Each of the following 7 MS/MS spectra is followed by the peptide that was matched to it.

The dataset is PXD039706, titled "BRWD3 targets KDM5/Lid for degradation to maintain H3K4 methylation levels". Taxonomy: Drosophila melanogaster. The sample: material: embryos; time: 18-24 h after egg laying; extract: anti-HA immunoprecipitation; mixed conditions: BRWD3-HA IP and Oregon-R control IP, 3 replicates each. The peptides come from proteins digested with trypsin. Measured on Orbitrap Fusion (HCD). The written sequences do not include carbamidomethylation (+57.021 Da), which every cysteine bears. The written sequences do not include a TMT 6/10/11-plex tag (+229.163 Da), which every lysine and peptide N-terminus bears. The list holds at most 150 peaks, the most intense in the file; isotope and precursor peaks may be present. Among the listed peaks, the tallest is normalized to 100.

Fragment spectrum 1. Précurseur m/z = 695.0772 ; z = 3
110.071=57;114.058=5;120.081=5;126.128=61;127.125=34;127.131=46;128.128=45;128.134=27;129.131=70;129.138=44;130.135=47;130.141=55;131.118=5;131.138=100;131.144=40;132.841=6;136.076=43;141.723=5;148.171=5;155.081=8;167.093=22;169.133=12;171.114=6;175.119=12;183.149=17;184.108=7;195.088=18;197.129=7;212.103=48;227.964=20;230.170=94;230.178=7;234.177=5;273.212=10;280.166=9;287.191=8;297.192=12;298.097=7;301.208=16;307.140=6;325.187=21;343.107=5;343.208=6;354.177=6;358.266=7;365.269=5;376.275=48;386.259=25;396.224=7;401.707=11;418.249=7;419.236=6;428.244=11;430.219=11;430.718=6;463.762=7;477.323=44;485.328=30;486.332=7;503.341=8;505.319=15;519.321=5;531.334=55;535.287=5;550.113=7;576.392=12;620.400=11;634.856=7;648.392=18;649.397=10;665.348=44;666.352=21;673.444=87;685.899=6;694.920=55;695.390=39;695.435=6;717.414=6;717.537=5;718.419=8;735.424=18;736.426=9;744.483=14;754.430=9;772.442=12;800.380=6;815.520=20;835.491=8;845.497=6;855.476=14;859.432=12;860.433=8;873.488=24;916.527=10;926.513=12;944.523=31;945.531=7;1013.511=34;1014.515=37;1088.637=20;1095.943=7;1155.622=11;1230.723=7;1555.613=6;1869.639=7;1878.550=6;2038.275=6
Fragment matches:
131.14	tag reporter
230.17	cleaved tag
673.44	y4
129.13	tag reporter
126.13	tag reporter
130.14	tag reporter
531.33	b3
376.28	y1
130.14	tag reporter
127.13	tag reporter
128.13	tag reporter
129.14	tag reporter
477.32	y2
131.14	tag reporter
127.13	tag reporter
944.52	b8
128.13	tag reporter
873.49	b7
325.19	internal-PNI
815.52	y6
744.48	y5
855.48	b7-H2O
576.39	y3
926.51	b8-H2O
772.44	b6
1155.62	b10
916.53	a8
754.43	b6-H2O
503.34	a3
418.25	b2
358.27	y1-H2O
396.22	internal-APNI
945.53	b8 13C
845.50	a7
Proposed peptide: TSLPGSTAPNIAAPVTK (99%)

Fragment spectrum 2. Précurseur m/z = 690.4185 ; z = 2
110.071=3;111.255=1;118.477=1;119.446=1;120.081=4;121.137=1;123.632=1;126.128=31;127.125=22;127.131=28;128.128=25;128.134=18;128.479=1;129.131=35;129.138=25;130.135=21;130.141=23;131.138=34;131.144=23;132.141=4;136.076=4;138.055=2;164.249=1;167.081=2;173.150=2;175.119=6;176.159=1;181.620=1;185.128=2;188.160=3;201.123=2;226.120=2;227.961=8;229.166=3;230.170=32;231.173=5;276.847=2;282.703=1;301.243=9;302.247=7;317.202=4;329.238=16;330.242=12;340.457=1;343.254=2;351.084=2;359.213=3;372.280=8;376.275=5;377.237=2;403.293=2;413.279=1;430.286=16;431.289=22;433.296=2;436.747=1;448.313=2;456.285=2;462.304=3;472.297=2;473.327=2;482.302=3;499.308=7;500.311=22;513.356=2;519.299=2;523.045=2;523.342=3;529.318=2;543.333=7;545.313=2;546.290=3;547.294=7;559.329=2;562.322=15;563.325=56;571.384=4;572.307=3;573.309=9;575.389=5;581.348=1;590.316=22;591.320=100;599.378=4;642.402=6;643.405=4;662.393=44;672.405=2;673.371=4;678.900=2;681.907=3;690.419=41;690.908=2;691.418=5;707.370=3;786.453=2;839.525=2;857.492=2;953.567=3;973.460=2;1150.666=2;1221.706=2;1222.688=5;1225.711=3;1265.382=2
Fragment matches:
690.42	prec^2+
129.13	tag reporter
131.14	tag reporter
230.17	cleaved tag
126.13	tag reporter
127.13	tag reporter
128.13	tag reporter
129.14	tag reporter
130.14	tag reporter
131.14	tag reporter
127.13	tag reporter
130.14	tag reporter
128.13	tag reporter
430.29	b2
231.17	cleaved tag 13C
376.28	y1
673.37	b4
120.08	immonium F
317.20	b1
132.14	tag reporter 13C
681.91	prec-NH3^2+
523.34	y2
559.33	b3
786.45	b5
857.49	b6
Proposed peptide: SIENLAFK (90%)

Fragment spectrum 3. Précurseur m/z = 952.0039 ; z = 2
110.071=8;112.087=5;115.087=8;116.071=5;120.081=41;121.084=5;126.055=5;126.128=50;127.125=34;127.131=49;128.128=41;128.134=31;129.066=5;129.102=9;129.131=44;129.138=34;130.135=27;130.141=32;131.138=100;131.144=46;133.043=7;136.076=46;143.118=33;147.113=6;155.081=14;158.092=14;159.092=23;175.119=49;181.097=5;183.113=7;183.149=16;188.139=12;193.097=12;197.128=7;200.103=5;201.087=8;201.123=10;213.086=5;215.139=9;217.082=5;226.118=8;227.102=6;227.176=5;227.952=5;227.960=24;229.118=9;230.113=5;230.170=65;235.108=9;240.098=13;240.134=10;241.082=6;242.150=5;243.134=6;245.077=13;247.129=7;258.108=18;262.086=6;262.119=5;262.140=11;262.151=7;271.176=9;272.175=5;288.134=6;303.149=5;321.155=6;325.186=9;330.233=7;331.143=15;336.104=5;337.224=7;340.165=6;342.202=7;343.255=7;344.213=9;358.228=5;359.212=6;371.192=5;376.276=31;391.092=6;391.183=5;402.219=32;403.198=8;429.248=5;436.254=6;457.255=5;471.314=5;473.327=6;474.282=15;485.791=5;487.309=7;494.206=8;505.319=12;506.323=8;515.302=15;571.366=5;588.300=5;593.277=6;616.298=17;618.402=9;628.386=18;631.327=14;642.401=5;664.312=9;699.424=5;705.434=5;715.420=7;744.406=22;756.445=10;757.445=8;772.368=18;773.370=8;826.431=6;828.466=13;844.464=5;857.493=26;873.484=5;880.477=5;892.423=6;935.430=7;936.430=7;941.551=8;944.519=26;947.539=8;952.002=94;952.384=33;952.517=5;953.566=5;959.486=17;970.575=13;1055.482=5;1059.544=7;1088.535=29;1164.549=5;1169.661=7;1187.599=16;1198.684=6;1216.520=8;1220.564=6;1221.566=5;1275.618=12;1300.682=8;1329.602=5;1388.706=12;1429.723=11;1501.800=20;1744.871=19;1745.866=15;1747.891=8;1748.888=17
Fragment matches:
131.14	tag reporter
952.00	prec^2+
230.17	cleaved tag
126.13	tag reporter
175.12	y1
127.13	tag reporter
131.14	tag reporter
129.13	tag reporter
128.13	tag reporter
127.13	tag reporter
129.14	tag reporter
402.22	b2
130.14	tag reporter
128.13	tag reporter
1088.54	b8
130.14	tag reporter
944.52	y7
159.09	immonium W
1501.80	y12
628.39	b4
959.49	b7
1187.60	b9
515.30	b3
474.28	y3
158.09	y1-NH3
1388.71	y11
1275.62	y10
1429.72	b11
271.18	y2-NH3
1300.68	b10
342.20	internal-DLL
487.31	a3
1059.54	y8
715.42	b5
457.26	y3-NH3
844.46	b6
112.09	immonium R-NH3
Proposed peptide: GDLLSEDEVLEWLR (99%)

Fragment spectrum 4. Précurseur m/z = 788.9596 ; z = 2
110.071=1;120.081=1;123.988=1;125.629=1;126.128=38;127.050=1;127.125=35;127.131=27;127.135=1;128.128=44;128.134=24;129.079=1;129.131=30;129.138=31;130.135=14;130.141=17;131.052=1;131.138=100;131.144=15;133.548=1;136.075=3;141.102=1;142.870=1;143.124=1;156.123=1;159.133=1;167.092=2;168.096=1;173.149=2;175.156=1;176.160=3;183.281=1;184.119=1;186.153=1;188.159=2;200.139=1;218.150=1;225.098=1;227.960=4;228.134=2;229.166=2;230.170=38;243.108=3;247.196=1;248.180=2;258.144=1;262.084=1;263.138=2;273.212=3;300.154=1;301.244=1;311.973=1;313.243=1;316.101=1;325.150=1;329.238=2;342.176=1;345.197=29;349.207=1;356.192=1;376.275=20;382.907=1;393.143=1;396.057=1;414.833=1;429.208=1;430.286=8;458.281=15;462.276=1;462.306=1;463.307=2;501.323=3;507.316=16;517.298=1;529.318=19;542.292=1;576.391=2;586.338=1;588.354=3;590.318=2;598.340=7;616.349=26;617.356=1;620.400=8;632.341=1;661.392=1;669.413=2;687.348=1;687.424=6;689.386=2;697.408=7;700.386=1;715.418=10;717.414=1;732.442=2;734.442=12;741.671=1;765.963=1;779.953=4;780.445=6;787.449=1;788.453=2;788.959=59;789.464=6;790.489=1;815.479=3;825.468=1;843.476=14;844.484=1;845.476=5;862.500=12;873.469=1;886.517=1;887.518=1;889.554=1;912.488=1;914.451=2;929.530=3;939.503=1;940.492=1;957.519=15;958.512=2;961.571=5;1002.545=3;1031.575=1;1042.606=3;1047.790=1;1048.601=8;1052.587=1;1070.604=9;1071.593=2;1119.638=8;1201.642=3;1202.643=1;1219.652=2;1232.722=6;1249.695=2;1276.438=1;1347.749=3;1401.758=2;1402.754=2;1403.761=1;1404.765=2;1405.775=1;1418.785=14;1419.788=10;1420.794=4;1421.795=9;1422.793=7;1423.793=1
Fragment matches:
131.14	tag reporter
788.96	prec^2+
128.13	tag reporter
126.13	tag reporter
230.17	cleaved tag
127.13	tag reporter
129.14	tag reporter
129.13	tag reporter
345.20	b1
127.13	tag reporter
616.35	b4
128.13	tag reporter
376.28	y1
529.32	b3
130.14	tag reporter
507.32	y2
131.14	tag reporter
458.28	b2
957.52	b7
130.14	tag reporter
843.48	b6
734.44	y4
862.50	y5
715.42	b5
1070.60	b8
430.29	a2
1048.60	y7
620.40	y3
1119.64	y8
697.41	b5-H2O
598.34	b4-H2O
780.45	prec-NH3^2+
789.46	prec^2+ 13C
1232.72	y9
687.42	a5
845.48	y5-NH3
961.57	y6
779.95	prec-H2O^2+
501.32	a3
1201.64	b9
815.48	a6
929.53	a7
588.35	a4
243.11	internal-QN
1042.61	a8
228.13	internal-VQ
258.14	internal-ASV
940.49	b7-NH3
825.47	b6-H2O
127.14	tag reporter
844.48	b6 13C
356.19	internal-QNL
1052.59	b8-H2O
200.14	internal-VQ-CO
1031.58	y7-NH3
617.36	b4 13C
1202.64	b9 13C
342.18	internal-VQN
717.41	y4-NH3
939.50	b7-H2O
429.21	internal-SVQN
Proposed peptide: DLASVQNLMK (99%)

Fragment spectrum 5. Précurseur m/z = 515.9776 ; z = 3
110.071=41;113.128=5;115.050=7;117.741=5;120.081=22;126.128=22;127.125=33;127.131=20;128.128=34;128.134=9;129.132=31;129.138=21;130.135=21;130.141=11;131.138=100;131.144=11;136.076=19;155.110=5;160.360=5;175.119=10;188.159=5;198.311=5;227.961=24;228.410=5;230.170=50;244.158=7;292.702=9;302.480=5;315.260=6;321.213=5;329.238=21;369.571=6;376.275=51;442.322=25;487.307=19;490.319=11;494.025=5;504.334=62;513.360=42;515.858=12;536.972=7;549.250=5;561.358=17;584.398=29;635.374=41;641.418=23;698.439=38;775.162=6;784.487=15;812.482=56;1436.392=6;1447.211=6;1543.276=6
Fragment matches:
131.14	tag reporter
504.33	y2
812.48	b7
376.28	y1
230.17	cleaved tag
513.36	b3
635.37	y3
698.44	b6
128.13	tag reporter
127.13	tag reporter
129.13	tag reporter
584.40	b4
442.32	b2
641.42	b5
126.13	tag reporter
129.14	tag reporter
329.24	b1
130.14	tag reporter
127.13	tag reporter
487.31	y2-NH3
784.49	a7
130.14	tag reporter
131.14	tag reporter
128.13	tag reporter
115.05	internal-GG
244.16	y2-NH3^2+
Proposed peptide: VIAAGGNVMQK (99%)

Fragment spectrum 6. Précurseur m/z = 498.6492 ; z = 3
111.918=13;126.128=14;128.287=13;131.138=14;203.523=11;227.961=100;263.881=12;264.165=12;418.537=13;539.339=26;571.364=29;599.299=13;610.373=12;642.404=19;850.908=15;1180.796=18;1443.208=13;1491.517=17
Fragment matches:
571.36	b3
539.34	y2
642.40	b4
131.14	tag reporter
126.13	tag reporter
Proposed peptide: LLDALSLYK (90%)

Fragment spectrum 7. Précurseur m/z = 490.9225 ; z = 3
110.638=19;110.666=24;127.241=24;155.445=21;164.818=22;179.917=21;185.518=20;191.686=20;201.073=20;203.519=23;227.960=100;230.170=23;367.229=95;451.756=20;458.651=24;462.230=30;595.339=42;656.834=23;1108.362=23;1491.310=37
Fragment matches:
367.23	b1
595.34	b3
462.23	y4
230.17	cleaved tag
Proposed peptide: HVETNAQGETR (90%)